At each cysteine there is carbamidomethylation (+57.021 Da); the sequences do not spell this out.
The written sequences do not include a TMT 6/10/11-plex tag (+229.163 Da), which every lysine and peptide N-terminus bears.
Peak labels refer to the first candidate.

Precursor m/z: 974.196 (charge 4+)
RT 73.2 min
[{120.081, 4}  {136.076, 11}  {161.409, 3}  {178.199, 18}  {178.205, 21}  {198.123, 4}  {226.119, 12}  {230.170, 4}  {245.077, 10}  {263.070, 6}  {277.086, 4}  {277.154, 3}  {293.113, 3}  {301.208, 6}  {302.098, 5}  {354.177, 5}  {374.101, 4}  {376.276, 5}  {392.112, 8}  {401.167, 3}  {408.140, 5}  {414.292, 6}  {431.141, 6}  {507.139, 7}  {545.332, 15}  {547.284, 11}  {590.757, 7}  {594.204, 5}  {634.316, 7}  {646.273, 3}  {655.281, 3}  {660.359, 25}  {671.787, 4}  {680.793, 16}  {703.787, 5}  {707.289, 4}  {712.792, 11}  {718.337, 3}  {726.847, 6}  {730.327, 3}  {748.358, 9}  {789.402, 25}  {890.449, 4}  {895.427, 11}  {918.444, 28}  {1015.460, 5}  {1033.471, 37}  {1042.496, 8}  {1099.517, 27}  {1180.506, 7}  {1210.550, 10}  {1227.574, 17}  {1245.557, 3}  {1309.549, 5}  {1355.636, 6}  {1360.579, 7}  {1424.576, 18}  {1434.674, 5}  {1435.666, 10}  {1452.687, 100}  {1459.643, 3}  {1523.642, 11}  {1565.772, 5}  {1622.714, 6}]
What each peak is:
  547.284 y_5
  634.316 y_6 +S
  748.358 y_7 +N
  895.427 y_8 +F
  1042.496 y_9 +F
  1099.517 y_10 +G
  1227.574 y_11 +Q
  1355.636 y_12 +Q
  1452.687 y_13 +P
  726.847 y_13 2+
  1565.772 y_14 +I
  301.208 b_1 +A
  414.292 b_2 +L
  545.332 b_3 +M
  660.359 b_4 +D
  789.402 b_5 +E
  918.444 b_6 +E
  1033.471 b_7 +D
  1180.506 b_8 +M(+15.99)
  1309.549 b_9 +E
  1424.576 b_10 +D
  1523.642 b_11 +V
  1622.714 b_12 +V
  1210.550 y_11-NH3
  1434.674 y_13-H2O
  1435.666 y_13-NH3
  718.337 y_13-NH3 2+
  1015.460 b_7-H2O
  1245.557 b_9-CH4SO
  1360.579 b_10-CH4SO
  1459.643 b_11-CH4SO
  890.449 a_6
  198.123 internal PQ-CO
  226.119 internal PQ
  245.077 internal DE
  263.070 internal DM(+15.99)
  277.086 internal M(+15.99)E
  277.154 internal YL
  293.113 internal EY
  302.098 internal DAD
  354.177 internal PQQ
  374.101 internal EDM(+15.99)-H2O
  392.112 internal EDM(+15.99)
  401.167 internal VDAD
  408.140 internal DEY
  431.141 internal DADE
  507.139 internal DM(+15.99)ED
  120.081 imm F
  136.076 imm Y
  230.170 tag ion
Peptide candidates:
1. ALMDEEDM(+15.99)EDVVDADEYLIPQQGFFNSPSTSR (very strong)
Mods: oxidation on M8 | Formula: C164[13C]4H254N39[15N]O62S2 | Matched intensity: 83% | Cleavages seen: 22 of 31 | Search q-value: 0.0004 | Source protein: Epidermal growth factor receptor (Egfr, Q01279) | Residues: 1002-1033 | Order not fixed by the main ion series: D13-L18, P28-R32

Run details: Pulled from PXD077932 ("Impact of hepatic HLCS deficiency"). The biological source of the sample is Mus musculus. Sample details: run type: fraction series; material: liver; genotype: Hlcs floxed; time: 24 h fasted; tmt mix: eGFP-injected control and iCre-injected Hlcs liver knockout; fraction: 19. Digestion enzyme: trypsin. Precursors were fragmented using HCD; instrument: Orbitrap Fusion Lumos.